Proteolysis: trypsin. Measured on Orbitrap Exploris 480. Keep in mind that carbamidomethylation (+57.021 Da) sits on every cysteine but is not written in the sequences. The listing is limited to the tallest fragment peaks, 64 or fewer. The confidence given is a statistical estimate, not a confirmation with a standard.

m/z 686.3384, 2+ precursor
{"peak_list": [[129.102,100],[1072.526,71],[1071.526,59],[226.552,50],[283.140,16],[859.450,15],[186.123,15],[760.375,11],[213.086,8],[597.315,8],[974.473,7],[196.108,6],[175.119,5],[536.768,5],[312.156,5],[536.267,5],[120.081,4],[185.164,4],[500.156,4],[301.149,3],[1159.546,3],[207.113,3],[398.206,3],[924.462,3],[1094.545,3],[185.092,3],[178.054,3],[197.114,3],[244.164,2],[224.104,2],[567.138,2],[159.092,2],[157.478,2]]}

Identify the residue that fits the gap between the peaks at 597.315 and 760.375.
The spacing comes out at 163.060. That corresponds to tyrosine (Y), residue mass 163.063.

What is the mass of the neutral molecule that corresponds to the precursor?
That works out to 1370.662 Da: (m/z − 1.00728) × 2.

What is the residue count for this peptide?
Number of residues: 12.

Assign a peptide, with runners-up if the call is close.
DGKPDVYGFAFR
Certainty: very high

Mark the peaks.
* 1072.53 = y9 13C
* 1071.53 = y9
* 283.14 = b3-H2O
* 859.45 = y7
* 760.38 = y6
* 597.32 = y5
* 974.47 = y8
* 175.12 = y1
* 536.77 = y9++ 13C
* 312.16 = int(PDV)
* 536.27 = y9++
* 120.08 = F immonium
* 301.15 = b3
* 398.21 = b4

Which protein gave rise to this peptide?
Sugar ABC transporter substrate-binding protein (JM64_03595, A0A172T2I4, Fervidobacterium pennivorans), residues 179 to 190 (other genes whose proteins hold it: 4).

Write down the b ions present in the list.
b3 and b4.